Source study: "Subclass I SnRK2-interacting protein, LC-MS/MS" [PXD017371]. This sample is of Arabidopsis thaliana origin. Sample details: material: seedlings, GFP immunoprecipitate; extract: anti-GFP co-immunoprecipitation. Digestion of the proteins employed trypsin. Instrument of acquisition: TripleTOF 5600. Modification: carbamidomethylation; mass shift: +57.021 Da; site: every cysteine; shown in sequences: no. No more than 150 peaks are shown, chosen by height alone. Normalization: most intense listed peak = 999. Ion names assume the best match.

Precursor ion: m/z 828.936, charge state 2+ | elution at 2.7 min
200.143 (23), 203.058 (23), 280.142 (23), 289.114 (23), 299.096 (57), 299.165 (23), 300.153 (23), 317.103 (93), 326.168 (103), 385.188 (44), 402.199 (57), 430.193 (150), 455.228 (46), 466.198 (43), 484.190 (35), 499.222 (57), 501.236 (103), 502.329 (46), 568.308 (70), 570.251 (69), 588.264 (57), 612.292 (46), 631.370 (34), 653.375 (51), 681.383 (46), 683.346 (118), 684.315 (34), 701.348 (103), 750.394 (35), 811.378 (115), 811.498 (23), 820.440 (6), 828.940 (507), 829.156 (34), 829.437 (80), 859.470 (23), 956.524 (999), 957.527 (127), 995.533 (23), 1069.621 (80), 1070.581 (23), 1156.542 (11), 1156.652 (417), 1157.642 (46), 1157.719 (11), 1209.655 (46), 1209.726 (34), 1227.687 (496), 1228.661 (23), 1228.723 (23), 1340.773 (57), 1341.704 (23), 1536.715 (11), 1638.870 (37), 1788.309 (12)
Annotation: a3 = 289.114 | b3-H2O = 299.096 | a4 = 402.199 | b4 = 430.193 | b5 = 501.236 | y4 = 502.329 | b6-H2O = 570.251 | b6 = 588.264 | y5 = 631.370 | PVEELI internal = 681.383 | b7-H2O = 683.346 | b7-NH3 = 684.315 | b7 = 701.348 | precursor-NH3^2 = 820.440 | precursor^2 = 828.940 | precursor^2 iso1 = 829.437 | y7 = 859.470 | y8 = 956.524 | y8 iso1 = 957.527 | y9 = 1069.621 | y10 = 1156.652 | y11-H2O = 1209.655 | y11 = 1227.687 | y12 = 1340.773
Suggested sequence: DSNIASIPVEELIEK
Match confidence: 99%
Could also be: none found
Formula: C72H121N17O27
Bond coverage: 8 of 14
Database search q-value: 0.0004
Order not fixed by the main ion series: D1-N3, V9-E10, L12-K15